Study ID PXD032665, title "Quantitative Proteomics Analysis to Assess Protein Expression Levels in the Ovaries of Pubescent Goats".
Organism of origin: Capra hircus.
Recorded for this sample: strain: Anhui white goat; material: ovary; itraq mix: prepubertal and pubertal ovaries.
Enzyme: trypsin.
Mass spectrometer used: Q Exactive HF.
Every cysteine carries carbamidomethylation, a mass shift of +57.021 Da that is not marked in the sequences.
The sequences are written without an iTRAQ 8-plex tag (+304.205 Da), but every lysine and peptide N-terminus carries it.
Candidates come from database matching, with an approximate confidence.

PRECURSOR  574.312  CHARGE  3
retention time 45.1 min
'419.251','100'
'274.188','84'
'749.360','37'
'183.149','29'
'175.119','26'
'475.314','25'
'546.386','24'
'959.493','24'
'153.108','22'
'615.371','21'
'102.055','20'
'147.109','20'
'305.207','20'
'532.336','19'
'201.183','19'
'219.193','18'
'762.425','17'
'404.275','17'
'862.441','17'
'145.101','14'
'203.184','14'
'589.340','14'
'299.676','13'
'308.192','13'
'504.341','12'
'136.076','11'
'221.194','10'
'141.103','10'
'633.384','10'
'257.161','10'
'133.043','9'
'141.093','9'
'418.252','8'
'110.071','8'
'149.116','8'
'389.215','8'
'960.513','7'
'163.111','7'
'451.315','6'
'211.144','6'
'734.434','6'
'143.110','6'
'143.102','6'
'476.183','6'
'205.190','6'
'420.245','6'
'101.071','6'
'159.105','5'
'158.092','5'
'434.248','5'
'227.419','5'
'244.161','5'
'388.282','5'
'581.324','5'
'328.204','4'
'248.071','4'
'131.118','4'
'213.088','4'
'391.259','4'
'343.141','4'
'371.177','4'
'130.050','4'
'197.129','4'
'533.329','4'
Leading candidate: NITEPLCSLDVR (confidence 0.99)
Chemical formula: C66[13C]7H125N20[15N]O24S
Monoisotopic mass: 1719.9132 Da
Share of listed intensity explained: 55%
Backbone bonds with an ion: 10 of 11
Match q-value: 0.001
Protein's organism: Capra hircus
Observed mass: 1719.914 Da
Assigned peaks: 175.119 [y1], 274.188 [y2], 389.215 [y3], 589.340 [y5], 749.360 [y6], 862.441 [y7], 959.493 [y8], 419.251 [b1], 532.336 [b2], 633.384 [b3], 762.425 [b4], 158.092 [y1-NH3], 257.161 [y2-NH3], 615.371 [b3-H2O], 391.259 [a1], 504.341 [a2], 734.434 [a4], 183.149 [PL-CO internal], 211.144 [PL internal], 248.071 [CS internal], 102.055 [E immonium], 133.043 [C(cam) immonium]